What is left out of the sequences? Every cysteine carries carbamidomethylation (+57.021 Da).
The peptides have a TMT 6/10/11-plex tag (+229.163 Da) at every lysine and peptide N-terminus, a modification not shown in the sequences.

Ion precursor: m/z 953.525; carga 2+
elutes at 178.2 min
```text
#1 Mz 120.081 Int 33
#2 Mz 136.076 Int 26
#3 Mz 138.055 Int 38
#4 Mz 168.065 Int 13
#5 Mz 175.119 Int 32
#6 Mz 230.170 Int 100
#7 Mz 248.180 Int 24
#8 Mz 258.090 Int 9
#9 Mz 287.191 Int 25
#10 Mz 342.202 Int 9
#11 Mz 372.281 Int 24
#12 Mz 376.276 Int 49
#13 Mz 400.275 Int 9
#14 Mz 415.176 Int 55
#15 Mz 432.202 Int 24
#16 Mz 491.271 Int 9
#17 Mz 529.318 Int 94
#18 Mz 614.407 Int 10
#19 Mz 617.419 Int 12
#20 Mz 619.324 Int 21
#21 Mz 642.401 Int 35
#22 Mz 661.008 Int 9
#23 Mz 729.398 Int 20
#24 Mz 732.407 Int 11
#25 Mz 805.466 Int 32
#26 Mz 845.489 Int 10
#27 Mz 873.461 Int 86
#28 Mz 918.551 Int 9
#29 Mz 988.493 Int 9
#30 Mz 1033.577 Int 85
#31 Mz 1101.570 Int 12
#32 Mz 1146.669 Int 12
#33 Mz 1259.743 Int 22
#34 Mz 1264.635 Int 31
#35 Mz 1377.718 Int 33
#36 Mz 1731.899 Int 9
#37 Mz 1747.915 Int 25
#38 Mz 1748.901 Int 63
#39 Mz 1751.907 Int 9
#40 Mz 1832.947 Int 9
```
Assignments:
  175.12 y1 +R
  432.20 y3 +PC
  873.46 y7
  988.49 y8 +D
  1101.57 y9 +L
  1264.64 y10 +Y
  1377.72 y11 +L
  287.19 b1 +G
  400.28 b2 +L
  529.32 b3 +E
  642.40 b4 +L
  805.47 b5 +Y
  918.55 b6 +L
  1033.58 b7 +D
  1146.67 b8 +L
  1259.74 b9 +L
  415.18 y3-NH3
  372.28 a2
  614.41 a4
  258.09 internal PC
  342.20 internal LDL
  136.08 immonium Y
  230.17 intact tag
Top candidate: GLELYLDLLSQPCR
Assignment confidence: 90%
Runners-up: none found
PTMs: only the fixed ones
Chemical formula: C82[13C]4H141N20[15N]O25S
Theoretical neutral mass: 1905.0233 Da
Share of listed intensity explained: 68%
Backbone bonds with an ion: 11 of 13
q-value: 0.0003
Protein's organism: Homo sapiens
Order taken from the database: S10-Q11, P12-C13

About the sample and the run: The sample is from Homo sapiens. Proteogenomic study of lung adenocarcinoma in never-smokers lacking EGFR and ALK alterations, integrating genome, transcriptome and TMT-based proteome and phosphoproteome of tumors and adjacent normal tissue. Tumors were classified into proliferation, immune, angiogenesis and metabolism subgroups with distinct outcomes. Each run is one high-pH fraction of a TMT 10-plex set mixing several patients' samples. Conditions of this sample: material: lung tissue; clinical group: never-smoker lung adenocarcinoma without EGFR or ALK alteration; extract: tryptic peptides, high-pH reversed-phase fraction, global proteome; fraction: 19. Protease for the digest: trypsin. Spectra were recorded on Q Exactive using HCD fragmentation.